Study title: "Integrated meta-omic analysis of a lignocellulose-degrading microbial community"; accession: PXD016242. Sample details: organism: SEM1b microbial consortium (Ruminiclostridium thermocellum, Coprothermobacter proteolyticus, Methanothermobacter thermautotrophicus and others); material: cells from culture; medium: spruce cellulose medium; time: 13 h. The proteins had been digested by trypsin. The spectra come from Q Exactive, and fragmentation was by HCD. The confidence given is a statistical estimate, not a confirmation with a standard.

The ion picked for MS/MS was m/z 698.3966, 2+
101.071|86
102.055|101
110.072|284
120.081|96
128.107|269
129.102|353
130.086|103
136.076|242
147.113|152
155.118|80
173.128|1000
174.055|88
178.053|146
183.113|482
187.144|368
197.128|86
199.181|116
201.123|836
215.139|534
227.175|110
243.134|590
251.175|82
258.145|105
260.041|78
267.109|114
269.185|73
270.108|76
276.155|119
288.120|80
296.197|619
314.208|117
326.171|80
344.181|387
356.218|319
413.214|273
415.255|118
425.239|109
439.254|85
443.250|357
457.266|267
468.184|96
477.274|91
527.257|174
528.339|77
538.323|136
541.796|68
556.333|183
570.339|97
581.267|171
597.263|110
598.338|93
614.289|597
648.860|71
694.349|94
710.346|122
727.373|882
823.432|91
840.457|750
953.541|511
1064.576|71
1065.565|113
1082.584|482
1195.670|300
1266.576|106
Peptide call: VTLELILSNHEK
Certainty: 99%
Modified residues: none
Molecular formula: C62H106N16O20
Calculated mass: 1394.7769 Da
Mass error: +1.2 ppm
Share of listed intensity explained: 87%
Bond coverage: 11 of 11
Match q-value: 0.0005
Observed mass: 1394.779 Da
Stretches of unproven order: none
Annotation:
101.071|86 = unknown
102.055|101 = immonium E
110.072|284 = immonium H
120.081|96 = unknown
128.107|269 = unknown
129.102|353 = y_1-H2O
130.086|103 = y_1-NH3
136.076|242 = unknown
147.113|152 = y_1
155.118|80 = unknown
173.128|1000 = a_2
174.055|88 = unknown
178.053|146 = unknown
183.113|482 = b_2-H2O
187.144|368 = int. TL-CO
197.128|86 = int. TL-H2O
199.181|116 = int. LI-CO
201.123|836 = b_2
215.139|534 = int. TL
227.175|110 = int. LI
243.134|590 = int. LE
251.175|82 = unknown
258.145|105 = y_2-H2O
260.041|78 = unknown
267.109|114 = int. HE
269.185|73 = unknown
270.108|76 = unknown
276.155|119 = y_2
288.120|80 = unknown
296.197|619 = b_3-H2O
314.208|117 = b_3
326.171|80 = int. TLE-H2O
344.181|387 = int. TLE
356.218|319 = int. LEL
413.214|273 = y_3
415.255|118 = a_4
425.239|109 = b_4-H2O
439.254|85 = unknown
443.250|357 = b_4
457.266|267 = int. TLEL
468.184|96 = int. SNHE
477.274|91 = y_8++
527.257|174 = y_4
528.339|77 = a_5
538.323|136 = b_5-H2O
541.796|68 = y_9++
556.333|183 = b_5
570.339|97 = unknown
581.267|171 = unknown
597.263|110 = y_5-NH3
598.338|93 = y_10++
614.289|597 = y_5
648.860|71 = y_11++
694.349|94 = unknown
710.346|122 = y_6-NH3
727.373|882 = y_6
823.432|91 = y_7-NH3
840.457|750 = y_7
953.541|511 = y_8
1064.576|71 = y_9-H2O
1065.565|113 = y_9-NH3
1082.584|482 = y_9
1195.670|300 = y_10
1266.576|106 = unknown